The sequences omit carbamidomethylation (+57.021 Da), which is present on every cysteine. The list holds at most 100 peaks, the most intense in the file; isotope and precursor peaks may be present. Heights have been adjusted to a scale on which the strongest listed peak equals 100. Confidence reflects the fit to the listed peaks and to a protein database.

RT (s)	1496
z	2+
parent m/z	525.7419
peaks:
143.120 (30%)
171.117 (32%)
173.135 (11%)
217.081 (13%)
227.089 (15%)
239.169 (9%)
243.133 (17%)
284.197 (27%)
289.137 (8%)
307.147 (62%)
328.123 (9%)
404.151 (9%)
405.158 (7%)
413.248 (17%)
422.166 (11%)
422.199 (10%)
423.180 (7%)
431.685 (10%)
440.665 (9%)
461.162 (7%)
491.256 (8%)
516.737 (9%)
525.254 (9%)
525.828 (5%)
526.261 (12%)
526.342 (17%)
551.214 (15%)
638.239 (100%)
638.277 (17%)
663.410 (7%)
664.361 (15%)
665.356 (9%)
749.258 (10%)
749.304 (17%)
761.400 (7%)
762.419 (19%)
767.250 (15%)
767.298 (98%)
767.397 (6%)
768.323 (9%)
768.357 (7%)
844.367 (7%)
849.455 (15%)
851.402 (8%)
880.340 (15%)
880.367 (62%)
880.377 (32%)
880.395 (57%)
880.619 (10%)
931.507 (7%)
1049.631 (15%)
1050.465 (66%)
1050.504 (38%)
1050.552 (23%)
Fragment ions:
- 307.15: y2
- 422.17: y3
- 551.21: y4
- 638.24: y5
- 767.30: y6
- 880.38: y7
- 284.20: b3
- 413.25: b4
- 431.69: y7-H2O^2+
- 143.12: a2
- 516.74: precursor-H2O^2+
Sequence: GLLESEDCK
Probability: 0.99
Modifications: only the fixed ones
Formula: C42H71N11O18S
Matched intensity: 38%
Bonds covered: 6 of 8
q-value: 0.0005
Residues whose order the peaks leave open: G1-L2, C8-K9

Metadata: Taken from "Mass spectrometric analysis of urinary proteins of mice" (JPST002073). The material is from Mus musculus. Sample conditions: material: urine. Proteins were digested with trypsin. Instrument for these spectra: TripleTOF 5600.